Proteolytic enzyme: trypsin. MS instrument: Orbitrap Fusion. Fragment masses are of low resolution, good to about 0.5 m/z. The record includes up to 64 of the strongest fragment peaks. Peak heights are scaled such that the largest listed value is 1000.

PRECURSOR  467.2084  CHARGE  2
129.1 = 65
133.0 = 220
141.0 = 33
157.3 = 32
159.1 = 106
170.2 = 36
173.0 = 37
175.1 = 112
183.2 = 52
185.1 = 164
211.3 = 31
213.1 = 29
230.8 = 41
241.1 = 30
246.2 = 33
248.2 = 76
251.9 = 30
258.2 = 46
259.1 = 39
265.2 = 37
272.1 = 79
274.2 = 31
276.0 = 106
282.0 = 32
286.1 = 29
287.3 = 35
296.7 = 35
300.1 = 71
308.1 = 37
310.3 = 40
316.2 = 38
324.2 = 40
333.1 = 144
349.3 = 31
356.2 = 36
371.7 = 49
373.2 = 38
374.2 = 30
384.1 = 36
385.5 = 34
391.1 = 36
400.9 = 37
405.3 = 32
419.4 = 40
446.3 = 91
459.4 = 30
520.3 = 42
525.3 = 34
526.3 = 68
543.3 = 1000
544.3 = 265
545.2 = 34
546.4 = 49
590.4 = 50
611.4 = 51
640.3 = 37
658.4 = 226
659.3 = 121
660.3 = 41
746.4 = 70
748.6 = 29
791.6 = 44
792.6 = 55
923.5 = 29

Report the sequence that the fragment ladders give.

The 2+ precursor ion, m/z 467.2084, has neutral mass 932.402 Da.

y ladder, read from the C-terminal end, beginning with water plus a proton (19.018):
y1 175.1: +156.1 = R
y2 246.2: +71.1 = A
y3 333.1: +86.9 = S
y4 446.3: +113.2 = L/I
y5 543.3: +97.0 = P
y6 658.4: +115.1 = D
From the end of the y ladder to the whole peptide (MH+): 275.0 = a gap consistent with C(+57.02) + D, or F + K/Q, or K/Q + M(+15.99)

Beginning at a proton (1.007), read the b ions from the N-terminus:
b2 276.0: +275.0 = a gap consistent with C(+57.02) + D, or F + K/Q, or K/Q + M(+15.99)
b3 391.1: +115.1 = D

Together the steps give (275.0 Da)DPLSAR, with each open stretch written as its mass. I and L are not distinguished.

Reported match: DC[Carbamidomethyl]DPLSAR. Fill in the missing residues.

DC[Carbamidomethyl] weighs 275.058, for the gap of 275.0.
Peptide mass: 932.402 Da (calculated).

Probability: 99%
Peak identities:
175.1	y1
246.2	y2
276.0	b2
316.2	y3-17
333.1	y3
373.2	b3-18
391.1	b3
446.3	y4
525.3	y5-18
526.3	y5-17
543.3	y5
544.3	y5 iso1
640.3	y6-18
658.4	y6
659.3	y6 iso1